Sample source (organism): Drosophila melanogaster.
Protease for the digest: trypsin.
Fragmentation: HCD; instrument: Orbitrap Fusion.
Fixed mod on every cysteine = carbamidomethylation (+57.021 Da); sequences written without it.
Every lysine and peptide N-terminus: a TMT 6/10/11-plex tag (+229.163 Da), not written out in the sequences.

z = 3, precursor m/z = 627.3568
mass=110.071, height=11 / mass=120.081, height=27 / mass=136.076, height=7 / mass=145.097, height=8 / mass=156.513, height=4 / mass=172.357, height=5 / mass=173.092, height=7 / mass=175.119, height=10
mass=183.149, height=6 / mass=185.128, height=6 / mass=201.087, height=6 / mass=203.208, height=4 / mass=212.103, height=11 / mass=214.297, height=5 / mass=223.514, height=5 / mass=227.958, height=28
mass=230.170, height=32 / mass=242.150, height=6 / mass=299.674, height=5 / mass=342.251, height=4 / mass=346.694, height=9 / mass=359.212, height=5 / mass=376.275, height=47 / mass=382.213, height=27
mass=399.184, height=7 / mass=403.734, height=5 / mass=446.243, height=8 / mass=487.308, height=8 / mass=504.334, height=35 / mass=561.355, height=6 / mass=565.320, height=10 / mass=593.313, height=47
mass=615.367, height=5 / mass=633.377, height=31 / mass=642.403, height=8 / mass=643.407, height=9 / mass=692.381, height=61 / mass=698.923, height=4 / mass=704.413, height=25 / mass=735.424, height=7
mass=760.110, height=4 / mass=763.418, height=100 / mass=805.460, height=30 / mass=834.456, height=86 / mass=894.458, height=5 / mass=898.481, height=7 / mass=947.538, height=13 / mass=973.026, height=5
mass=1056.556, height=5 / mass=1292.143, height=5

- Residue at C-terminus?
  K = lysine.

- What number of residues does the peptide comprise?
  Residue count: 13.

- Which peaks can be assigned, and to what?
  120.081 [imm F] | 145.097 [TA-CO internal] | 173.092 [TA internal] | 185.128 [AL internal] | 201.087 [AE internal] | 230.170 [cleaved tag] | 242.150 [LQ internal] | 359.212 [b1] | 376.275 [y1] | 446.243 [b2] | 487.308 [y2-NH3] | 504.334 [y2] | 565.320 [a3] | 593.313 [b3] | 615.367 [y3-H2O] | 633.377 [y3] | 692.381 [b4] | 704.413 [y4] | 735.424 [a5] | 763.418 [b5] | 805.460 [y5] | 834.456 [b6] | 947.538 [b7]

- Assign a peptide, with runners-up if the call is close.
  ESFVAALQTAEQK - very high